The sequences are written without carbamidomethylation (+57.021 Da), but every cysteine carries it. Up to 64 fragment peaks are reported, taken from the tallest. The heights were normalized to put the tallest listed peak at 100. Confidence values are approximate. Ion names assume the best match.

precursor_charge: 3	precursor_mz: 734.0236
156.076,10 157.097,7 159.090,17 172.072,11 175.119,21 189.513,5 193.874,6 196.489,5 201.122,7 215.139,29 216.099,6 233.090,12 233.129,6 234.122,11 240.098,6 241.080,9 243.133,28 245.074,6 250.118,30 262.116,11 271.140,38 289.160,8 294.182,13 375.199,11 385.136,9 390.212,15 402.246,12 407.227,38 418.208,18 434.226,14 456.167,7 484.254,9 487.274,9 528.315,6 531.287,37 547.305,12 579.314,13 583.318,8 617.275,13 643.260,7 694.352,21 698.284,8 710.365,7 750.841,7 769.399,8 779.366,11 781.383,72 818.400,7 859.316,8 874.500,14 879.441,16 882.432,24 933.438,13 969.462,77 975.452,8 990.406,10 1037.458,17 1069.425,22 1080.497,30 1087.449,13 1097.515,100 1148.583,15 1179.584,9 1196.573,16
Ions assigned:
- 157.097: b2
- 175.119: y1
- 201.122: internal-TV
- 215.139: internal-EI-CO
- 216.099: internal-QS
- 243.133: internal-EI
- 245.074: internal-DE
- 271.140: b3
- 289.160: y2
- 375.199: internal-NFI
- 390.212: a4
- 402.246: y3
- 418.208: b4
- 531.287: b5
- 694.352: y5
- 781.383: y6
- 882.432: y7
- 969.462: y8
- 1080.497: y9-NH3
- 1097.515: y9
Interpretation: GVNFIAGDETVQSTSYEINR [firm, 99%]
PTMs: none; Formula: C94H146N26O35; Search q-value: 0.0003; Protein: TonB-linked outer membrane protein, SusC/RagA family (SAMN05444388_101374, A0A1M5GE35); Position in protein: 796-815; Protein's organism: Flavobacterium johnsoniae; Precursor neutral mass: 2199.049 Da; Residues the ladder does not order: G1-V2, A6-V11, Y16-E17

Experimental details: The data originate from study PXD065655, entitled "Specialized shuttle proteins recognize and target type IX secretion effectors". Sample from Flavobacterium johnsoniae. Proteins were digested with trypsin. Instrument of acquisition: Q Exactive Plus. Note that fragments of known charge are reported as if singly charged.